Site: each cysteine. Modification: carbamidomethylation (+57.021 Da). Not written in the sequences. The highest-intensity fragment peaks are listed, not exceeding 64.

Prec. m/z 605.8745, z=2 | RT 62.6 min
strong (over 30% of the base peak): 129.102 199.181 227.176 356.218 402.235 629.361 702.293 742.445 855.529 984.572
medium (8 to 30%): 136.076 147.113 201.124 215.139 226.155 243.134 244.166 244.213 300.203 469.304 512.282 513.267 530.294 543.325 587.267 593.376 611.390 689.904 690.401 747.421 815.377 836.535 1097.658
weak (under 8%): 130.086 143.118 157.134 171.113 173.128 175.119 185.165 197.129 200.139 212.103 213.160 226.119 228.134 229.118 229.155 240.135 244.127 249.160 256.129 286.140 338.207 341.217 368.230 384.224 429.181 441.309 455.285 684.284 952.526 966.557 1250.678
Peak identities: 402.24 y4, 199.18 a2, 227.18 b2, 356.22 b3, 742.45 y7, 984.57 y9, 129.10 y1-18, 629.36 y6, 855.53 y8, 243.13 internal LE, 513.27 y5-17, 215.14 internal LE-28, 147.11 y1, 530.29 y5, 512.28 y5-18, 1097.66 y10, 469.30 b4, 228.13 internal VQ, 384.22 y4-18, 966.56 y9-18, 338.21 b3-18, 130.09 y1-17, 441.31 a4, 256.13 internal PGT, 226.12 internal QP, 213.16 internal IV, 185.17 internal IV-28, 455.29 internal EIIV, 341.22 internal IVQ, 200.14 internal VQ-28
Proposed peptides:
  ILEIIVQPGTK	0.99
Modifications: none
Error: +1.0 ppm
Matched intensity: 67%
Bond coverage: 8 of 10
Protein match: DnaJ family protein (EHI_151260, C4LSG9)
Species: Entamoeba histolytica
Residues whose order the peaks leave open: P8-T10
Probably mixed in: KDDLDDLLDGLEDKPKPAAKPK (4+), giving 244.13 b2, 244.17 y2, 587.27 b5, 611.39 y6, 702.29 b6, 815.38 b7, 836.54 y8

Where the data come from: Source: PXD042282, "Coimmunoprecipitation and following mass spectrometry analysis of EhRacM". The sample material stems from Entamoeba histolytica HM-1:IMSS. Sample details: strain: HM-1:IMSS; material: trophozoites; genotype: HA-EhRacM overexpression; treatment: DSP crosslinking; medium: BIS medium; extract: anti-HA co-immunoprecipitation eluate. Digestion protease: trypsin. Instrument of acquisition: Orbitrap Fusion Lumos.